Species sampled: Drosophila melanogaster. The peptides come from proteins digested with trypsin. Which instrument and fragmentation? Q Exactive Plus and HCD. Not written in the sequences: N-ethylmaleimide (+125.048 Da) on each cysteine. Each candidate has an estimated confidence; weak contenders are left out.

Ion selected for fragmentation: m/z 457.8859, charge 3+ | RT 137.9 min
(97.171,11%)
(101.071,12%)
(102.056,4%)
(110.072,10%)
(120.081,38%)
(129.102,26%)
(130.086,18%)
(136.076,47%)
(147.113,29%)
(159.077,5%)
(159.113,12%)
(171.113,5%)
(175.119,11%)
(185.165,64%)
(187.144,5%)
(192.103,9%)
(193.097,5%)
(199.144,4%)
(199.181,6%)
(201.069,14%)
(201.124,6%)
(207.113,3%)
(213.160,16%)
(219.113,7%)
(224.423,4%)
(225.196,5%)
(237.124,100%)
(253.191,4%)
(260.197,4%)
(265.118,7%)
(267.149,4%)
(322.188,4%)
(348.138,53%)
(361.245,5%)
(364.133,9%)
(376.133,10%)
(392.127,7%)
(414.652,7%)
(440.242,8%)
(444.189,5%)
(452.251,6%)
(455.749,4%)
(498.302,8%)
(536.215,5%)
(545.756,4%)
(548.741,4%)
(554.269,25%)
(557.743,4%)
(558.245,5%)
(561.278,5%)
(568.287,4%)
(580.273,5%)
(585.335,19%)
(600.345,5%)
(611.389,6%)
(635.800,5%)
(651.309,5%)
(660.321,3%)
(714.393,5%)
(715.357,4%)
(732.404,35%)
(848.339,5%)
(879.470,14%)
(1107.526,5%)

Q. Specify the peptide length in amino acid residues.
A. Residue count: 10.

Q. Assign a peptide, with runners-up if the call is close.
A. TYCFFSHTIK
ID confidence: 0.99

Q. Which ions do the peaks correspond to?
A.
m/z 110.07: Imm-H
m/z 120.08: Imm-F
m/z 129.10: y(1)-H2O
m/z 130.09: y(1)-NH3
m/z 136.08: Imm-Y
m/z 147.11: y(1)
m/z 237.12: a(2)
m/z 260.20: y(2)
m/z 265.12: b(2)
m/z 348.14: internal CF-CO
m/z 361.25: y(3)
m/z 364.13: internal YC-CO
m/z 376.13: internal CF
m/z 392.13: internal YC
m/z 440.24: y(7)++
m/z 498.30: y(4)
m/z 545.76: y(8)-NH3++
m/z 554.27: y(8)++
m/z 585.34: y(5)
m/z 635.80: y(9)++
m/z 714.39: y(6)-H2O
m/z 732.40: y(6)
m/z 879.47: y(7)
m/z 1107.53: y(8)